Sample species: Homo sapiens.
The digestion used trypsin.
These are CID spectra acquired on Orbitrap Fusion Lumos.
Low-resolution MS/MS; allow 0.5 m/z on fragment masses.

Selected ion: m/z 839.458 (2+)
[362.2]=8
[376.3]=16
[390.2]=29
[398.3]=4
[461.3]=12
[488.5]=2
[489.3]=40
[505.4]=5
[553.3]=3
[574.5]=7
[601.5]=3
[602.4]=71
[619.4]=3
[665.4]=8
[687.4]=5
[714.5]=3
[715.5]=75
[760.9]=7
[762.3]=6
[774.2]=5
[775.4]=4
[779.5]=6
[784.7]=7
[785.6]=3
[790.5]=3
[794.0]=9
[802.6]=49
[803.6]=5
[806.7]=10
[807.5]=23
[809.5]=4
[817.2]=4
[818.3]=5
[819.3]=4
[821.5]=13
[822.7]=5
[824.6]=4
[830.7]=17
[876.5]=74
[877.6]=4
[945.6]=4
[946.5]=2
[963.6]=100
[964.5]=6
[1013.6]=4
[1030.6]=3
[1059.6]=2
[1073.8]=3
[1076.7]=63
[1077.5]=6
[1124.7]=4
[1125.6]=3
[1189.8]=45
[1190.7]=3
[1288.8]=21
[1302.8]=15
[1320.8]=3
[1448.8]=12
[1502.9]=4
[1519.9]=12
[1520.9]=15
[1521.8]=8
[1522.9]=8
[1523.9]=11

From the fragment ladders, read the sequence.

The precursor at m/z 839.458, charge 2+, has a neutral mass of 1676.901 Da.

For the y series, read from the C-terminus and start from water plus a proton (19.018):
y1 376.3: +357.3 = K(+229.16)
y2 505.4: +129.1 = E
y3 665.4: +160.0 = C(+57.02)
y4 779.5: +114.1 = N
y5 876.5: +97.0 = P
y6 963.6: +87.1 = S
y7 1076.7: +113.1 = L/I
y8 1189.8: +113.1 = L/I
y9 1288.8: +99.0 = V
The last y ion falls 389.1 short of MH+, which corresponds to C(+57.02) with the terminal +229.16

b ladder from the N-terminus, baseline proton = 1.007:
b1 390.2: +389.2 = C(+57.02) with the terminal +229.16
b2 489.3: +99.1 = V
b3 602.4: +113.1 = L/I
b4 715.5: +113.1 = L/I
b5 802.6: +87.1 = S
b7 1013.6: +211.0 = possibly N + P
b9 1302.8: +289.2 = possibly C(+57.02) + E
Gap from the last b ion to MH+ - H2O: 357.1 = K(+229.16)

The peptide comes out as (tmt)-C(cam)VIISPNC(cam)EK(tmt), calculated mass 1676.900 Da. The ladders do not distinguish L from I.

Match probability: 99%
What each peak is: 963.6 [y6], 715.5 [b4], 876.5 [y5], 602.4 [b3], 1076.7 [y7], 802.6 [b5], 1189.8 [y8], 489.3 [b2], 390.2 [b1], 1288.8 [y9], 830.7 [prec-H2O++], 376.3 [y1], 1302.8 [b9], 461.3 [a2], 362.2 [a1], 665.4 [y3], 784.7 [b5-H2O], 574.5 [a3], 964.5 [y6 13C], 779.5 [y4], 1077.5 [y7 13C], 803.6 [b5 13C], 505.4 [y2], 687.4 [a4], 877.6 [y5 13C], 1013.6 [b7], 945.6 [y6-H2O], 785.6 [b5-H2O 13C], 1190.7 [y8 13C], 1059.6 [y7-NH3]